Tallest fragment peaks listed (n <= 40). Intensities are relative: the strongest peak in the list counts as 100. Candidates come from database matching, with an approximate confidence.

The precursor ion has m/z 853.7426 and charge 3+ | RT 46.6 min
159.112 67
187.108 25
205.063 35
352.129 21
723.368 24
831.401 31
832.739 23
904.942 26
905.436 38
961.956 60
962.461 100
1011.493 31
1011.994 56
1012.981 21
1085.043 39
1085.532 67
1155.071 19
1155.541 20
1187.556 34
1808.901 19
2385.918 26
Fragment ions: 159.112 (a2) | 187.108 (b2) | 205.063 (int. GM(+15.99)) | 723.368 (y12++) | 831.401 (y14++) | 904.942 (y15++) | 961.956 (y16++) | 962.461 (y16++ isotope) | 1011.493 (y17++) | 1011.994 (y17++ isotope) | 1085.043 (y18++) | 1808.901 (y15)
Shortlist: {"SVGM(+15.99)FVNFTDDSYRPTYTTTLK": "90%"}
Modifications: oxidation on M4
Mass error: +2.4 ppm
Bond coverage: 7 of 21
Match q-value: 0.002
Protein: Cytoplasmic aconitate hydratase (aco-1, Q23500)
Protein's organism: Caenorhabditis elegans
Measured neutral mass: 2558.206 Da

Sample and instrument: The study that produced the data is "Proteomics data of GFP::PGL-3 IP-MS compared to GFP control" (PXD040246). Sample origin: Caenorhabditis elegans. Recorded for this sample: material: embryos; treatment: heat stress (26 °C); extract: GFP-Trap immunoprecipitation. Digestion enzyme: trypsin. Fragmentation by HCD; spectra measured on Orbitrap Exploris 480.